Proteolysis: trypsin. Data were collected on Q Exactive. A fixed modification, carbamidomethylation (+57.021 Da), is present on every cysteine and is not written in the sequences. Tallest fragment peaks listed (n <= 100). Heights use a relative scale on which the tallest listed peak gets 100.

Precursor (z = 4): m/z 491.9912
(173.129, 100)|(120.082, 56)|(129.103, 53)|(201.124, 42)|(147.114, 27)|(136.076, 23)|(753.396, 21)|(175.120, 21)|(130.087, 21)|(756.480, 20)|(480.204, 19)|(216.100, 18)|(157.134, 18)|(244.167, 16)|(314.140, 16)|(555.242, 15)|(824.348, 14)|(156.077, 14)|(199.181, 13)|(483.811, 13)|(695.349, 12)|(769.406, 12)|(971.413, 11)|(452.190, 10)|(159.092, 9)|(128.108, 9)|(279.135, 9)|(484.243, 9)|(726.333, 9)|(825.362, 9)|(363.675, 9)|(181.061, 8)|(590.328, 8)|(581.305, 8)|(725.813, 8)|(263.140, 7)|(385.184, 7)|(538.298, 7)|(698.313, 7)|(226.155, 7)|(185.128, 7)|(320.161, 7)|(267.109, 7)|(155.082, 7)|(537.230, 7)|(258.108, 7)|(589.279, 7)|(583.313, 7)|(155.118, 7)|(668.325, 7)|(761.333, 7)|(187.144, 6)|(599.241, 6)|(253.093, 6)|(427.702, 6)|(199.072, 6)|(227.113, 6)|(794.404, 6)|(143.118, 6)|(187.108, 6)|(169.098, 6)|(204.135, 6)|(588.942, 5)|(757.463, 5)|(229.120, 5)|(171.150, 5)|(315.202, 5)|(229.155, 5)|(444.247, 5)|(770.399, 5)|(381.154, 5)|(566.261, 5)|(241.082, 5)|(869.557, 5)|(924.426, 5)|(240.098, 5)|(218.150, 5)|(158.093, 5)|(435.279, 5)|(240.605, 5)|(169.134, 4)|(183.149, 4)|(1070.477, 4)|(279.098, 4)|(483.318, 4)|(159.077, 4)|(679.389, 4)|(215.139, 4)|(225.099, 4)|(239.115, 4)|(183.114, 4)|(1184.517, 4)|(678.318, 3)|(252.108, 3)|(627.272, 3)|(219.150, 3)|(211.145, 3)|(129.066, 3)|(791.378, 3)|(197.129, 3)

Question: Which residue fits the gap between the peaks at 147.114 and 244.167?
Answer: They sit 97.053 apart, and that matches proline (P) (residue mass 97.053).

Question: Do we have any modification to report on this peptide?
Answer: No, there is none to report.

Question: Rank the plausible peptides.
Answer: TVALDHEEEFVNHEAPK
Certainty: 0.99

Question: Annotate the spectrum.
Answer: 120.082 (imm(F)), 129.103 (y1-H2O), 130.087 (y1-NH3), 147.114 (y1), 173.129 (a2), 183.114 (b2-H2O), 201.124 (b2), 226.155 (y2-H2O), 244.167 (y2), 315.202 (y3), 381.154 (int NHE), 444.247 (y4), 452.190 (int NHEA), 581.305 (y5), 588.942 (y15+++), 589.279 (y15+++ isotope), 678.318 (y6-NH3), 695.349 (y6), 794.404 (y7)